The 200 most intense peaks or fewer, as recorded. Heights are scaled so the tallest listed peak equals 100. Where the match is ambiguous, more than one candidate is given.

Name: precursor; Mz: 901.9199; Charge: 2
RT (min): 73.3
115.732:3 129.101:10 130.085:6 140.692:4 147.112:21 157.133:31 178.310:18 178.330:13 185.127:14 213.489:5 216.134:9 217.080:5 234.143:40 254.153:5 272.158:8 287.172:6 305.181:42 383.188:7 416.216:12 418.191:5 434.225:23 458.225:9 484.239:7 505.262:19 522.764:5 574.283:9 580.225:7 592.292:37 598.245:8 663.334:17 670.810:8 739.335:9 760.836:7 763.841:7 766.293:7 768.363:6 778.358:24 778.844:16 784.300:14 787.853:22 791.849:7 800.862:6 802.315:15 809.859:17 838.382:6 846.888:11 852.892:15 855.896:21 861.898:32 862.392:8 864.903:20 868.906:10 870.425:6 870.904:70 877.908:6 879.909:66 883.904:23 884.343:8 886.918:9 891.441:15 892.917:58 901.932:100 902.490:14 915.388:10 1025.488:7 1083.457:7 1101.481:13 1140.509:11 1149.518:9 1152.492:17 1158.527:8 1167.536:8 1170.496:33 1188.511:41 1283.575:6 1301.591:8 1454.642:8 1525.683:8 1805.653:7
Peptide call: AISETISWLDASAEASK plus an aluminium ion in place of three protons (+23.958 Da), site not determined, probability 90%
Labelled peaks:
* 129.101 = y1-H2O
* 130.085 = y1-NH3
* 147.112 = y1
* 157.133 = a2
* 185.127 = b2
* 216.134 = y2-H2O
* 217.080 = internal SE
* 234.143 = y2
* 254.153 = b3-H2O
* 272.158 = b3
* 287.172 = y3-H2O
* 305.181 = y3
* 383.188 = b4-H2O
* 416.216 = y4-H2O
* 434.225 = y4
* 484.239 = b5-H2O
* 505.262 = y5
* 574.283 = y6-H2O
* 592.292 = y6
* 663.334 = y7
* 784.300 = y8-H2O
* 800.862 = y15-H2O^2
* 802.315 = y8
* 809.859 = y15^2
* 870.425 = b8-H2O
* 892.917 = precursor-H2O^2
* 915.388 = y9
* 1083.457 = y10-H2O
* 1101.481 = y10
* 1140.509 = b10
* 1170.496 = y11-H2O
* 1188.511 = y11
* 1283.575 = y12-H2O
* 1301.591 = y12

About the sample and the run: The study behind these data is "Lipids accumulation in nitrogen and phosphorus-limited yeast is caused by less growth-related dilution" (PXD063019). Species in the dataset: Yarrowia lipolytica and Rhodotorula toruloides. Sample conditions: strain: IFO0880; material: cells; method: label-free data-dependent acquisition, Orbitrap Fusion Lumos. The digesting enzyme was trypsin. Precursors were fragmented using HCD.